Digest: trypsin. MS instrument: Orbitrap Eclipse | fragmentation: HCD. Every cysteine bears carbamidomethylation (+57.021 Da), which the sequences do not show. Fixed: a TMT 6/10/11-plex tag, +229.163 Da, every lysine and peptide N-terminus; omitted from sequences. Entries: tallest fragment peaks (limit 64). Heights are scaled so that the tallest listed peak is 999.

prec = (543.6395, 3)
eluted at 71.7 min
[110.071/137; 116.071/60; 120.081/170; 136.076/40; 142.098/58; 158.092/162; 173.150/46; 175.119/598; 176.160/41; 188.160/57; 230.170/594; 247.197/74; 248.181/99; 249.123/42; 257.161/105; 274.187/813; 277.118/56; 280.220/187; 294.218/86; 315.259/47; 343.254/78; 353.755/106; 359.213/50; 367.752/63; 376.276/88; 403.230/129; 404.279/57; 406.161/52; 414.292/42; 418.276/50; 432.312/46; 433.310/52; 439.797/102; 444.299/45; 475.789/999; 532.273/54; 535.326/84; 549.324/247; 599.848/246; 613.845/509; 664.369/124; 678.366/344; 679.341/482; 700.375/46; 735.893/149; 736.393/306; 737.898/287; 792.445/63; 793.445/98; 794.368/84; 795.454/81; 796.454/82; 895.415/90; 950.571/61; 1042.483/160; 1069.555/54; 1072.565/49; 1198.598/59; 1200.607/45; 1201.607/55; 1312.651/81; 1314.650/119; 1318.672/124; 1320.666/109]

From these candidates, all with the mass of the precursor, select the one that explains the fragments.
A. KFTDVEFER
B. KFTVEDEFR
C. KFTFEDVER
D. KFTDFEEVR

Answer D: KFTDFEEVR.

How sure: near certain
Annotated peaks:
y1 +R	175.119
y2 +V	274.187
y3 +E	403.230
y4 +E	532.273
y5 +F	679.341
y6 +D	794.368
y7 +T	895.415
y8 +F	1042.483
b1^2 +K	294.218
b2^2 +F	367.752
b3^2 +T	418.276
b4 +D	950.571
b4^2	475.789
b5^2 +F	549.324
b6^2 +E	613.845
b7^2 +E	678.366
y1-17	158.092
y2-17	257.161
int(FT)	249.123
int(FE)	277.118
int(FEE)	406.161
imm(F)	120.081
tag ion	230.170